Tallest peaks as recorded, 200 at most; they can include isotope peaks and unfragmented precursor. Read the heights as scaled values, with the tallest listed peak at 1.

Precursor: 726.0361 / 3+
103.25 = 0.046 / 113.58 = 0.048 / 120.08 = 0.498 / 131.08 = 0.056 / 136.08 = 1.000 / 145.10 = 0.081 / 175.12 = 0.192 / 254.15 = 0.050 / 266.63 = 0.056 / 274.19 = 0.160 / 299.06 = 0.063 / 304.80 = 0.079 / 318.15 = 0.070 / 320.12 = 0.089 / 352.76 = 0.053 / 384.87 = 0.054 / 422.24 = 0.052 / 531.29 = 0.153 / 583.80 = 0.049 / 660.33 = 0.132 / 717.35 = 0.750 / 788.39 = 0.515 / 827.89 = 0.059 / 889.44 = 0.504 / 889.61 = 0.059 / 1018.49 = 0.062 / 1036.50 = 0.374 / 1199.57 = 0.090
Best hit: ASYSLLGLATYFTAGEQEVR (90%)
Calculated mass: 2175.0848 Da | Precursor mass error: +0.8 ppm | Matched intensity: 83% | Bonds covered: 9 of 19 | Source protein: Ribosome-binding ATPase YchF (ychF, P37518) | Location: 275-294 | Taxon: Bacillus subtilis | Measured neutral mass: 2175.086 Da
Fragment annotation: 175.12 -> y1, 274.19 -> y2, 531.29 -> y4, 660.33 -> y5, 717.35 -> y6, 788.39 -> y7, 889.44 -> y8, 1036.50 -> y9, 1199.57 -> y10, 1018.49 -> y9-H2O, 131.08 -> a2, 120.08 -> imm(F), 136.08 -> imm(Y)

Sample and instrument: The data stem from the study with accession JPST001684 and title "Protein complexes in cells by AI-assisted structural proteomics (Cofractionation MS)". Sampled organism(s): Bacillus subtilis subsp. subtilis str. 168. Experimental condition: strain: 168. Protein cleavage by trypsin. For these measurements the instrument was Q Exactive.